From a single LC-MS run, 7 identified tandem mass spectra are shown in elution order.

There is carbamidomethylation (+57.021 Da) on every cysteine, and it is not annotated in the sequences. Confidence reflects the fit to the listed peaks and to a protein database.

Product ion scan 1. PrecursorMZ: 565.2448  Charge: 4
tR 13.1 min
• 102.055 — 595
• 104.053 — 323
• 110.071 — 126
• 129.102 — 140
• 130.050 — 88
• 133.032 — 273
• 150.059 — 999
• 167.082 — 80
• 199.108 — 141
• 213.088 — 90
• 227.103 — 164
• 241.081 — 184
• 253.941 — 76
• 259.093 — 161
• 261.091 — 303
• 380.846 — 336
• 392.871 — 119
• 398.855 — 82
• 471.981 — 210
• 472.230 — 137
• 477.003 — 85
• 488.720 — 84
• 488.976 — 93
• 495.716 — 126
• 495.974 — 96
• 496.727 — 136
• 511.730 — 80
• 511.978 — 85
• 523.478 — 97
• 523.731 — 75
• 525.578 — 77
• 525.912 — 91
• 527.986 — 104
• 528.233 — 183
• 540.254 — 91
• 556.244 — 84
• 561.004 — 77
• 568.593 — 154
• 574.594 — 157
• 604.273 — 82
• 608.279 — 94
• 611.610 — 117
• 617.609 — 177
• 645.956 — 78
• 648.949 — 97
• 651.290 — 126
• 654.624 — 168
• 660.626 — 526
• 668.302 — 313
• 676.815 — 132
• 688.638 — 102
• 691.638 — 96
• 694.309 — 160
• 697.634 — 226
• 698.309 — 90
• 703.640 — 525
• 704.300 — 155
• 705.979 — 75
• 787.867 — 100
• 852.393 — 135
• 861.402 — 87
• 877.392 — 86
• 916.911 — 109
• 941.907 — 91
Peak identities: y1 +M (150.059); b2 +PE (227.103); b9^2 (496.727); b11^2 +SQ (604.273); b12^2 +Q (668.302); b15^3 +KEE (574.594); b16^3 +E (617.609); b17^3 +E (660.626); b18^3 +E (703.640); y2-18 (261.091); b14-18^2 (787.867); b15-18^2 (852.393); b16-18^2 (916.911); a2 (199.108); int EE-18 (241.081); int EE (259.093); imm. E (102.055); imm. M (104.053); imm. H (110.071)
Candidate peptides:
  PEGKGEQEHSQQKEEEEEM | strong, 90%
Intensity explained: 50%

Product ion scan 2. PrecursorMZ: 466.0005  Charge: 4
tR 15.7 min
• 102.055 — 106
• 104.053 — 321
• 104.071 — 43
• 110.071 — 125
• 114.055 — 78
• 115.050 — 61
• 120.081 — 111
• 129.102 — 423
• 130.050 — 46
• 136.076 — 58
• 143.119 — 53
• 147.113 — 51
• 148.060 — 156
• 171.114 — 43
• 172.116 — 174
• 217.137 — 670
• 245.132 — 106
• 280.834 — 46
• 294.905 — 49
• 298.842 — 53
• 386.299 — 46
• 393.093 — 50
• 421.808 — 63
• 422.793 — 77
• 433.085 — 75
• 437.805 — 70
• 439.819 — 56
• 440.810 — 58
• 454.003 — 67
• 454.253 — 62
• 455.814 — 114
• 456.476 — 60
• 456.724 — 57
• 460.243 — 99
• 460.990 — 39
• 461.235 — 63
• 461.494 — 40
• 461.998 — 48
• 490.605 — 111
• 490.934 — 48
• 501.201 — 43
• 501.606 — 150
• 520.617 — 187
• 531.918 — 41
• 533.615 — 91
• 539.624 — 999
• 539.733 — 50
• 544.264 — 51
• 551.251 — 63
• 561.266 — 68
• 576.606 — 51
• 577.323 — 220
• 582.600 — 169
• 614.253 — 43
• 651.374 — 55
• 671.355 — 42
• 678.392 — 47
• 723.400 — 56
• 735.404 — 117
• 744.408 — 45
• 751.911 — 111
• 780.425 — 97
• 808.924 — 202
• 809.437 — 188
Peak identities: y1 +E (148.060); y5 (551.251); y12^2 (651.374); y14^2 +GS (723.400); y15^2 +G (751.911); y15^3 (501.606); y16^2 +G (780.425); y16^3 (520.617); y17^3 +G (539.624); y18^3 +L (577.323); b2 +ML (245.132); y1-18 (130.050); a2 (217.137); p-18^4 (461.494); int GG (115.050); int LG-28 (143.119); int LG (171.114); imm. E (102.055); imm. M (104.053)
Candidate peptides:
  MLGGGGSAGRKPLKSGMKE | strong, 90%
Intensity explained: 49%

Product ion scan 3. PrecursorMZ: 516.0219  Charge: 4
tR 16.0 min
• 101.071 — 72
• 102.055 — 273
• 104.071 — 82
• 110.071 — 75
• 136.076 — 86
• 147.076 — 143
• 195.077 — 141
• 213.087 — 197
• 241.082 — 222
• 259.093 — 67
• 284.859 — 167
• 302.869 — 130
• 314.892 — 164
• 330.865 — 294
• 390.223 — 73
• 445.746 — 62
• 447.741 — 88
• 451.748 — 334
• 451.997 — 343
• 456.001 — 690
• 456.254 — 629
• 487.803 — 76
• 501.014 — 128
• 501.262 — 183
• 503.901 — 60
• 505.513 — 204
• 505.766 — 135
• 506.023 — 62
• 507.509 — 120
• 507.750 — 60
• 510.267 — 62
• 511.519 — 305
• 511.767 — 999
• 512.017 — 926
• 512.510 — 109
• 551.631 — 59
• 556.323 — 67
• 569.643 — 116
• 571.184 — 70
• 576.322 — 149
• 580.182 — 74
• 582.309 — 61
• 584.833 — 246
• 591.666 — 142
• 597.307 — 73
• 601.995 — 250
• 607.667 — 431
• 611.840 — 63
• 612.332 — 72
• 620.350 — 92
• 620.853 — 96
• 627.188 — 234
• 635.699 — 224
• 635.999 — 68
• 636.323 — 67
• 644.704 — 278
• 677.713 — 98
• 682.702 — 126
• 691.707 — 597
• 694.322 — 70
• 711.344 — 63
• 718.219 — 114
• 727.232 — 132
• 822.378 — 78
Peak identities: y9^2 (556.323); y10^2 +G (584.833); y10^3 (390.223); y11^2 +A (620.350); y14^3 +REQ (551.631); y16^3 +PA (607.667); y16^4 (456.001); b2 +[Gln->pyro-Glu]-QE (241.082); b6 (694.322); b7 +Q (822.378); b16^3 (597.307); y10-17^2 (576.322); y11-17^2 (611.840); a2 (213.087); p-18^4 (511.519); p-17^4 (511.767); imm. Q (101.071); imm. E (102.055); y16^4 13C (456.254); p-17^4 13C (512.017); y11^2 13C (620.853)
Candidate peptides:
  [Gln->pyro-Glu]-QEPAREQAGGGWRARRPR | strong, 90%
Intensity explained: 49%

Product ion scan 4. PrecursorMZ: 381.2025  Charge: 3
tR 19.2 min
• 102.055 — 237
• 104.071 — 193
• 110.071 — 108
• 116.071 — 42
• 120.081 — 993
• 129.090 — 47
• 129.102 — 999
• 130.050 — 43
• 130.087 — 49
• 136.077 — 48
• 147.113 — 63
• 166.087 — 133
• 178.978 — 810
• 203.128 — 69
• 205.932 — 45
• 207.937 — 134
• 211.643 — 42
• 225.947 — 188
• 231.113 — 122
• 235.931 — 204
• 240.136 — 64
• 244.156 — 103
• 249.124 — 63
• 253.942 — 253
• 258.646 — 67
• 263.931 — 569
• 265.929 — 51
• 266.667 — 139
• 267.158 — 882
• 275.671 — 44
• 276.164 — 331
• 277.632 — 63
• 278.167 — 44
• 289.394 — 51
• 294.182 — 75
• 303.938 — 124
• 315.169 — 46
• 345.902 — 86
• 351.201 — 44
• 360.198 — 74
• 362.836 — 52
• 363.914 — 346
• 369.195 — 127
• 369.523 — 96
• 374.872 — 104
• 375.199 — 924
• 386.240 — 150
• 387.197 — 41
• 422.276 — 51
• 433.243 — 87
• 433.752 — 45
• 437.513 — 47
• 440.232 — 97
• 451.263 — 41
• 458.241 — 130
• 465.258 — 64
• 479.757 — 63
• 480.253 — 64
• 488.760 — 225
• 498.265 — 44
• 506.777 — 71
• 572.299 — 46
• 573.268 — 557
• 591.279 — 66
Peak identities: y1 +F (166.087); y2 +K (294.182); y3 +K (422.276); y3^2 (211.643); y4^2 +E (276.164); y6^2 +AD (369.195); y7^2 +K (433.243); y8^2 +F (506.777); b5 (591.279); b8^2 +EKK (488.760); y3-17^2 (203.128); y4-18^2 (267.158); y8-17^2 (498.265); b4-18 (458.241); b5-18 (573.268); b8-18^2 (479.757); a1 (102.055); a2 (249.124); p-18^3 (375.199); int KAD (315.169); int EKK (386.240); imm. F (120.081)
Candidate peptides:
  EFKADEKKF | very strong, 99%
Intensity explained: 48%

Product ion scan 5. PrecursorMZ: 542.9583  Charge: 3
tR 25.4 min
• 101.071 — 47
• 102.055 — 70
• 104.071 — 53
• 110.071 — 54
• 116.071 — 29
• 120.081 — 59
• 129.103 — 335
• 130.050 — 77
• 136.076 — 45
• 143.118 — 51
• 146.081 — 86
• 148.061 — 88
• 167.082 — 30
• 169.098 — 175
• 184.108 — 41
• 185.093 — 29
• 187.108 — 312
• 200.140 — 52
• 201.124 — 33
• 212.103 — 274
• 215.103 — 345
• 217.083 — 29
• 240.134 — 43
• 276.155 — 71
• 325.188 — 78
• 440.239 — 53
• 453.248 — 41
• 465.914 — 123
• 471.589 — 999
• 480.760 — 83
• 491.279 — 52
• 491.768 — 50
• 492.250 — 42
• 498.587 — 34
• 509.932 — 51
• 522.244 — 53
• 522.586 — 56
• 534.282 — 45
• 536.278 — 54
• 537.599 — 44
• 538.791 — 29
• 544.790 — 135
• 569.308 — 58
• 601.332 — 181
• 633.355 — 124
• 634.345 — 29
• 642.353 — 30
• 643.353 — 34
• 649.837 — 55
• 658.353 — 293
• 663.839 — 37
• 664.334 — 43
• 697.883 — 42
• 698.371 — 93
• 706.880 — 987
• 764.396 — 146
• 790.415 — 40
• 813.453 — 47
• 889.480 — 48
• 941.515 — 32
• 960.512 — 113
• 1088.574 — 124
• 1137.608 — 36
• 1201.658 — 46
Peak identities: y1 +E (148.061); y2 +K (276.155); y7 (889.480); y8 +A (960.512); y8^2 (480.760); y9 +Q (1088.574); y9^2 (544.790); y10 +I (1201.658); y10^2 (601.332); y11^2 +N (658.353); y12^2 +P (706.880); y12^3 (471.589); y13^2 +D (764.396); y13^3 (509.932); b2 +VD (215.103); y1-18 (130.050); y9-17^2 (536.278); y11-17^2 (649.837); y12-17^2 (698.371); a2 (187.108); int PN-28 (184.108); int PN (212.103); int PNI (325.188); int PNIQ (453.248); imm. Q (101.071); imm. E (102.055)
Candidate peptides:
  VDPNIQAVRTQEKE | very strong, 99%
Intensity explained: 68%

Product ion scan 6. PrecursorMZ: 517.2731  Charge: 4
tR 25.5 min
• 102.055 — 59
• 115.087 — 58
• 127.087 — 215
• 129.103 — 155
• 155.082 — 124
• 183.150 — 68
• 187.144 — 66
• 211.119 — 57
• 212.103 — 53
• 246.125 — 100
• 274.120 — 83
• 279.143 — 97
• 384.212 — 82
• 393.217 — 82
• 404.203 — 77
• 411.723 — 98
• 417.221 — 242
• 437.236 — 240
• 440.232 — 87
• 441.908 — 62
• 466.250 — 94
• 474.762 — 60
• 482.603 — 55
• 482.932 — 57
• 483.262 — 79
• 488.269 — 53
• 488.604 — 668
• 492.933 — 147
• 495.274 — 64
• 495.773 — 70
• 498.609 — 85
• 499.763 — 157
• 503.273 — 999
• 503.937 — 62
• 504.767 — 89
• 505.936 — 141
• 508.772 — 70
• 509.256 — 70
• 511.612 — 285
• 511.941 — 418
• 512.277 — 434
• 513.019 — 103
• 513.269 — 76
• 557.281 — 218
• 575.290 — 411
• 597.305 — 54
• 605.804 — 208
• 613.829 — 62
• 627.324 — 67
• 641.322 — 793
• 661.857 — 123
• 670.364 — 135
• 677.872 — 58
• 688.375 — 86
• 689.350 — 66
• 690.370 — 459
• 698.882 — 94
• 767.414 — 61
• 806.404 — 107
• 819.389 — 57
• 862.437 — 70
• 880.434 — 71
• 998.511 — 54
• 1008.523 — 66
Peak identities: y4 (417.221); y6 +GT (575.290); y7 +L (688.375); y8^2 +P (393.217); b2 +SW (274.120); b8 (998.511); b8^2 (499.763); b10^2 +PD (605.804); b10^3 (404.203); b11^2 +A (641.322); y6-18 (557.281); y6-18^2 (279.143); y7-18 (670.364); y8-18 (767.414); y8-18^2 (384.212); a2 (246.125)
Candidate peptides:
  SWKPRSQQPDAPLGTGANR | strong, 90%
Intensity explained: 30%

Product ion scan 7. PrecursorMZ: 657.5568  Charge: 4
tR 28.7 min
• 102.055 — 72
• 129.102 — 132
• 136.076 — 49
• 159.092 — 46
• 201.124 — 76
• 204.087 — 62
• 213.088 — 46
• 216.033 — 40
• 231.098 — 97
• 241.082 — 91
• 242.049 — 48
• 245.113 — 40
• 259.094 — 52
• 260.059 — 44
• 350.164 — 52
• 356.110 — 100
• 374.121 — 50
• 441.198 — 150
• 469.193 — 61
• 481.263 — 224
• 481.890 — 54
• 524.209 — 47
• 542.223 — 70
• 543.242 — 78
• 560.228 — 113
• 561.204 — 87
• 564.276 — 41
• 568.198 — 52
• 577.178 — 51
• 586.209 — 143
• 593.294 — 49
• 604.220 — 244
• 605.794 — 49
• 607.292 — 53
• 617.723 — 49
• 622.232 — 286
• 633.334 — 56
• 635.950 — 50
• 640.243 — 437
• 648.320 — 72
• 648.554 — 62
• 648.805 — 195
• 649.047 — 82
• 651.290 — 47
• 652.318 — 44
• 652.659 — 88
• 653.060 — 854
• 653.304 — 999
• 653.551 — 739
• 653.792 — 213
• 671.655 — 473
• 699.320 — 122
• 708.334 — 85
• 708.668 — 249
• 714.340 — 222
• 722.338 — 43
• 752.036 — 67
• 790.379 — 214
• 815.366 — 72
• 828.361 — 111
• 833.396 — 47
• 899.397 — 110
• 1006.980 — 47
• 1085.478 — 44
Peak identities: y7 (699.320); y7^2 (350.164); y8 +E (828.361); y9 +A (899.397); y10 +W (1085.478); y10^2 (543.242); y11^2 +K (607.292); y13^2 +TE (722.338); y13^3 (481.890); y15^2 +AD (815.366); y19^2 (1006.980); y19^3 (671.655); y20^3 +Q (714.340); y21^3 +I (752.036); y21^4 (564.276); y22^3 +D (790.379); y23^3 +E (833.396); b2 +EE (259.094); b3 +D (374.121); y9-18^2 (441.198); b2-18 (241.082); b3-18 (356.110); b4-18 (469.193); a1 (102.055); a2 (231.098); p-18^4 (653.060); p-17^4 (653.304); imm. W (159.092); p-17^4 13C (653.551)
Candidate peptides:
  EEDIQGPTKADTEKWAEGGGHSRE | very strong, 99%
Intensity explained: 58%

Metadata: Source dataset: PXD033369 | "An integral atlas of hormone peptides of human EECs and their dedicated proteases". The sample analysed here came from Homo sapiens. Experimental condition: genotype: wild type. No protease was used to prepare these peptides. Acquired on Orbitrap Exploris 480.